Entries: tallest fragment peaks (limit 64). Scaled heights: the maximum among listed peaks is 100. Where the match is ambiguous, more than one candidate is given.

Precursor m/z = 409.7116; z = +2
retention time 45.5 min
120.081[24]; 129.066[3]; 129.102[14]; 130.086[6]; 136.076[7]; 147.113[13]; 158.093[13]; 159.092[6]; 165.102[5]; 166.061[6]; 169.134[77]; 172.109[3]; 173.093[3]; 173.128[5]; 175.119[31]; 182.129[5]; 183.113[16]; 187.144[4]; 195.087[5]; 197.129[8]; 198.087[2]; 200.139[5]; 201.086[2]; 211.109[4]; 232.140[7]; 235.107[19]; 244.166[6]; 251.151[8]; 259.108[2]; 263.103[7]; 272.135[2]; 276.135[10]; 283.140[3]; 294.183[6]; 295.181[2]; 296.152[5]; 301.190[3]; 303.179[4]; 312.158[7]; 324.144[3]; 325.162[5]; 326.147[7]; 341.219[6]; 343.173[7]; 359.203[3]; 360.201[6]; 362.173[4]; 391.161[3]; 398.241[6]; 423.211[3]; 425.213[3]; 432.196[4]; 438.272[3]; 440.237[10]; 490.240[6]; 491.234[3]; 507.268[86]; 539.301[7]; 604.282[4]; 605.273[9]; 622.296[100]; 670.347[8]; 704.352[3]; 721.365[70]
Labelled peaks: 175.119: y_1+ +R | 232.140: y_2+ +G | 360.201: y_3+ +Q | 507.268: y_4+ +F | 622.296: y_5+ +D | 721.365: y_6+ +V | 197.129: b_2+ +PV | 312.158: b_3+ +D | 158.093: y_1-NH3+ | 343.173: y_3-NH3+ | 490.240: y_4-NH3+ | 604.282: y_5-H2O+ | 605.273: y_5-NH3+ | 169.134: a_2+ | 235.107: internal-DF-CO | 263.103: internal-DF | 276.135: internal-FQ | 362.173: internal-VDF | 391.161: internal-DFQ | 120.081: Imm-F
Candidates: {"PVDFQGR": 0.99}
Theoretical neutral mass: 817.4083 Da; Intensity explained: 68%; Bond coverage: 6 of 6; Stretches of unproven order: none

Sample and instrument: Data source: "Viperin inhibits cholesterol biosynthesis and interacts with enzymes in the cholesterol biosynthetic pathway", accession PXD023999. Sampled organism(s): Homo sapiens. The study asks how the antiviral protein viperin affects cholesterol biosynthesis and which proteins it binds. FLAG-tagged viperin or empty vector was expressed in HEK293T cells, and anti-FLAG immunoprecipitates were analysed by label-free proteomics in triplicate to define the viperin interactome. Cleavage enzyme: trypsin. Mass spectrometer: Orbitrap Fusion. Fragmentation method: HCD.